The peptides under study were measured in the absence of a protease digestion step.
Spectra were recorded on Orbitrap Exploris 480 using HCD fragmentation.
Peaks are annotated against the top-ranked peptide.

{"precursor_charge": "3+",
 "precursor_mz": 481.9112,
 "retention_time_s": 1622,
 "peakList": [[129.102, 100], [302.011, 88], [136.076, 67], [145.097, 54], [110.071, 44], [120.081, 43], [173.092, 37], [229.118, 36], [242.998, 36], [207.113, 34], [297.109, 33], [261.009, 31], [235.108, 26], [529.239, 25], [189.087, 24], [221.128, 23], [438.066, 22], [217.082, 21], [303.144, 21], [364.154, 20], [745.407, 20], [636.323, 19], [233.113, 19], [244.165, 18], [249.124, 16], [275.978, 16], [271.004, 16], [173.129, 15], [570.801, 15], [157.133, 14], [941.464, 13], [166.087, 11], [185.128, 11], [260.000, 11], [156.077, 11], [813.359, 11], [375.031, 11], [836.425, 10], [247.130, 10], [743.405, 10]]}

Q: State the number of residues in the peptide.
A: It contains 12 residues.

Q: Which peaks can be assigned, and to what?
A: y1 +F = 166.087; y2 +H = 303.144; y4 +PE = 529.239; y6 +FH = 813.359; y7 +K = 941.464; y9++ +AK = 570.801; y10++ +M = 636.323; b2 +TA = 173.092; a2 = 145.097; H immonium = 110.071; F immonium = 120.081

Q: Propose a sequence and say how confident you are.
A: TAMAKKFHPEHF, high, 99%

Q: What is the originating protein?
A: Paxillin (PXN, P49023, Homo sapiens), residues 548 to 559.

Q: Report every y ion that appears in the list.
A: y1, y2, y4, y6, y7, y9 and y10.